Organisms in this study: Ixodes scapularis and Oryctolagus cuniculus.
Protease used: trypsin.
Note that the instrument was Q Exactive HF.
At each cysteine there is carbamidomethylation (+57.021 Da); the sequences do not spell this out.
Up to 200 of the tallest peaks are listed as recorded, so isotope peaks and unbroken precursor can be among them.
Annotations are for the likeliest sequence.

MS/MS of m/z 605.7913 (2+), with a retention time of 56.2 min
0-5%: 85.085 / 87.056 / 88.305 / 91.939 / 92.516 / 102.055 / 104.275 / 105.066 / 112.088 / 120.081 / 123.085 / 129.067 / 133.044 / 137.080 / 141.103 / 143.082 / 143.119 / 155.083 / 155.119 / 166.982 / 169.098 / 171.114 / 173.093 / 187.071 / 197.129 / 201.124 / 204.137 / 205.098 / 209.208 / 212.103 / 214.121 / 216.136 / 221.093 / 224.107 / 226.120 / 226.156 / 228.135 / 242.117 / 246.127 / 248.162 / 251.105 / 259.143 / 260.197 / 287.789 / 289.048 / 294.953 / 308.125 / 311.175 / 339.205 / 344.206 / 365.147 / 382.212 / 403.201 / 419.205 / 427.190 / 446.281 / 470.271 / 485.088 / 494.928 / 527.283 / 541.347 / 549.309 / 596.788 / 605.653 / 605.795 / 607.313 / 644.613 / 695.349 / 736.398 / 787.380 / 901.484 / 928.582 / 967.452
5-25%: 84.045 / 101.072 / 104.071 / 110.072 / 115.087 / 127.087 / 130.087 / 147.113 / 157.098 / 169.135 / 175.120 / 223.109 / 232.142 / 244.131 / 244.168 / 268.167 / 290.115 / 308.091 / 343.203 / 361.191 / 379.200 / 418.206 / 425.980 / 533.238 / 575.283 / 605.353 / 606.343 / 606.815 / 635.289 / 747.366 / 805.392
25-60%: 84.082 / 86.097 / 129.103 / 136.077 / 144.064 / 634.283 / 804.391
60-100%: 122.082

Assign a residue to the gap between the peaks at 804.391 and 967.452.
gap=163.061; residue=tyrosine (Y); residue mass=163.063

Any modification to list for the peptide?
No, none.

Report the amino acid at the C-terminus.
Arginine (R).

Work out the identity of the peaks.
y1 (175.120) | y2 (232.142) | y4 (418.206) | y5 (533.238) | y6 (634.283) | y7 (747.366) | y8 (804.391) | y9 (967.452) | b2 (157.098) | b3 (244.131) | b3-H2O (226.120) | a2 (129.103) | a3 (216.136) | precursor-H2O++ (596.788) | precursor++ (605.795) | GSY-H2O internal (290.115) | GSY internal (308.125) | GSYG internal (365.147) | immonium L/I (86.097) | immonium R-NH3 (112.088) | immonium Y (136.077) | immonium Y isotope (137.080) | y4 isotope (419.205) | y6 isotope (635.289) | y8 isotope (805.392)

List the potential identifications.
* VGSYGLTDADGR (99%)

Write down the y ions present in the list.
y1, y2, y4, y5, y6, y7, y8 and y9.

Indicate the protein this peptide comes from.
Structural constituent of cuticle, putative (IscW_ISCW019771, B7PWT8, Ixodes scapularis), residues 72 to 83 (other genes whose proteins hold it: 1).

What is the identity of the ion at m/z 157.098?
At m/z 157.098 the ion is b2, which denotes the first 2 residues (VG), charge 1+.